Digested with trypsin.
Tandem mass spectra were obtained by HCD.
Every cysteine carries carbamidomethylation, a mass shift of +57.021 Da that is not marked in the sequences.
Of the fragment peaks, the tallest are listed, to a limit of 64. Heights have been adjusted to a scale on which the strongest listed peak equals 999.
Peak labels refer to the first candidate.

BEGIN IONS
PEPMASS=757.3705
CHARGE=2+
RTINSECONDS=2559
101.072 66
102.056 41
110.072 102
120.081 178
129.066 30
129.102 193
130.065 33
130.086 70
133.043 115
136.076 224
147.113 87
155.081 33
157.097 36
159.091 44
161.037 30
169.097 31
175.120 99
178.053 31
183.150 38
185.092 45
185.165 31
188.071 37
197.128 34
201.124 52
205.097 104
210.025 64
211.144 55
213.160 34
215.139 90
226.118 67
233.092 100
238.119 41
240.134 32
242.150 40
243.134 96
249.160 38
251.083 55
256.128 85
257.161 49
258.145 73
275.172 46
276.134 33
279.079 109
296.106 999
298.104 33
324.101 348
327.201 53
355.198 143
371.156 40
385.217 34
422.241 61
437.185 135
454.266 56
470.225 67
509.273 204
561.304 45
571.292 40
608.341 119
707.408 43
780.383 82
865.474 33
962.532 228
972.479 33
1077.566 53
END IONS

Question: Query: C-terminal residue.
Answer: Lysine, K.

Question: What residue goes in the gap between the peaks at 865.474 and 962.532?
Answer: Delta = 97.058; match: proline (P) (residue mass 97.053).

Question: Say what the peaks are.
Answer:
- 147.113: y1
- 275.172: y2
- 422.241: y3
- 509.273: y4
- 608.341: y5
- 707.408: y6
- 865.474: y8
- 962.532: y9
- 1077.566: y10
- 324.101: b2
- 437.185: b3
- 129.102: y1-H2O
- 130.086: y1-NH3
- 257.161: y2-H2O
- 258.145: y2-NH3
- 133.043: a1
- 296.106: a2
- 157.097: internal-PS-CO
- 185.092: internal-PS
- 238.119: internal-PSA-H2O
- 256.128: internal-PSA
- 276.134: internal-FQ
- 355.198: internal-PSAV
- 371.156: internal-DPSA
- 454.266: internal-PSAVV
- 101.072: imm(Q)
- 120.081: imm(F)
- 136.076: imm(Y)

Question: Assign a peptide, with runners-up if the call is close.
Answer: CYLDPSAVVSFQK
Conf.: 99%

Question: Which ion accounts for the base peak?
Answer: Assignment for m/z 296.106: a2, i.e. the first 2 residues (CY), charge 1+, minus CO.

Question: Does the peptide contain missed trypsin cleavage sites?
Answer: No, none.

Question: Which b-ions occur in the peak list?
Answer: b2 and b3.